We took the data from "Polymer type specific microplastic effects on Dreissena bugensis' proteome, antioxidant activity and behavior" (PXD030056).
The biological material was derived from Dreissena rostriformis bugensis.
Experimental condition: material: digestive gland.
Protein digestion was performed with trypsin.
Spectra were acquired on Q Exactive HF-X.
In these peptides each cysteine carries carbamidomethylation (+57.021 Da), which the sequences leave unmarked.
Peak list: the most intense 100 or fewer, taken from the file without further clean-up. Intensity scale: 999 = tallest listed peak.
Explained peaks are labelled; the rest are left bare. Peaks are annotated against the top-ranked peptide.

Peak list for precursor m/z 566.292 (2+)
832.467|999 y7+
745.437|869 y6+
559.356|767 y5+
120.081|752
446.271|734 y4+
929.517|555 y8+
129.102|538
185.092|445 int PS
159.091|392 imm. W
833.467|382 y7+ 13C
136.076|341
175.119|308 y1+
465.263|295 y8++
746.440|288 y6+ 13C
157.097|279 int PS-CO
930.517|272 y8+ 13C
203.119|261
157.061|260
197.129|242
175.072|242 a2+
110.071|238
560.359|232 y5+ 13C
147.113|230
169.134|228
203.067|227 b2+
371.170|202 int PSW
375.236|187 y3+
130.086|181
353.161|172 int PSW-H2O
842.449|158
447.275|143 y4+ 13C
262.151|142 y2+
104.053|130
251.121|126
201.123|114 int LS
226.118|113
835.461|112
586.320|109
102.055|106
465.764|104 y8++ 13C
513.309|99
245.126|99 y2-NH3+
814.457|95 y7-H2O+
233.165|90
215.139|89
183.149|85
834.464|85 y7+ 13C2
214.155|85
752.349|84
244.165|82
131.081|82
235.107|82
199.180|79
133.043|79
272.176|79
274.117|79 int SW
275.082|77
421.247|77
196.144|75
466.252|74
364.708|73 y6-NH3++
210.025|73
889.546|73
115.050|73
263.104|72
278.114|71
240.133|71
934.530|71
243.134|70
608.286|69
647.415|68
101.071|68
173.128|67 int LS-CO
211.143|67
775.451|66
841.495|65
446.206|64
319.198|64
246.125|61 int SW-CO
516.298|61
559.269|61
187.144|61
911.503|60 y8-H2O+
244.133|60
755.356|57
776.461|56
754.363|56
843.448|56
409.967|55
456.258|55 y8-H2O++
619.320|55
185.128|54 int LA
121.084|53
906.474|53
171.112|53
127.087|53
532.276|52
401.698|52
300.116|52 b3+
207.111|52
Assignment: SDPSWLALSR
Confidence in the match: 0.99
Lower-ranked matches: -
Modified residues: none | Formula: C50H78N14O16 | Share of listed intensity explained: 55% | Cleavages seen: 8 of 9 | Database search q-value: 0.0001 | Neutral mass: 1130.569 Da | Residues the ladder does not order: S1-D2